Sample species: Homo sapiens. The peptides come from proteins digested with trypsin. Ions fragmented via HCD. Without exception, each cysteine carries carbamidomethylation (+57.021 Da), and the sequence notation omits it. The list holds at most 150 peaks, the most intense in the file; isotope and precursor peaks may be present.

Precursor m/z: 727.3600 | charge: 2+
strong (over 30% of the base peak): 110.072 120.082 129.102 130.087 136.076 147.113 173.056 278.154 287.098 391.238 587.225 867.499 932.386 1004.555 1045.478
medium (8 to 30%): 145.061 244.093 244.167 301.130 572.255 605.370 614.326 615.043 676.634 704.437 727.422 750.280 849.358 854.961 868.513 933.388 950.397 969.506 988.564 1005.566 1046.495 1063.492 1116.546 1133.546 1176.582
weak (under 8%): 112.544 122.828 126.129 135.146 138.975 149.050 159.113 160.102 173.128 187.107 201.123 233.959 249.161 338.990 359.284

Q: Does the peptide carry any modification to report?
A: Yes, this peptide has carbamylation on the N-terminus.

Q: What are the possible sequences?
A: (+43.01)-ENYHYVTILMK (firm, 99%)

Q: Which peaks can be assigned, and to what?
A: 147.113 is y1; 129.102 is y1-H2O; 278.154 is y2; 110.072 is imm(H); 173.056 is b1; 136.076 is imm(Y); 130.087 is y1-NH3; 932.386 is b7-H2O; 587.225 is b4; 867.499 is y7; 1004.555 is y8; 1045.478 is b8-H2O; 287.098 is b2; 391.238 is y3; 950.397 is b7; 849.358 is b6; 704.437 is y6; 1063.492 is b8; 750.280 is b5; 933.388 is b7-H2O 13C; 1176.582 is b9; 605.370 is y5; 1005.566 is y8 13C; 145.061 is a1; 301.130 is internal YH; 201.123 is internal VT; 173.128 is internal VT-CO

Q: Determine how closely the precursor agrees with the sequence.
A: Calculation gives m/z 727.3608, hence an error of -1.2 ppm.

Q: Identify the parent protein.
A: Nucleotide triphosphate diphosphatase NUDT15 (NUDT15, Q9NV35), residues 88 to 98.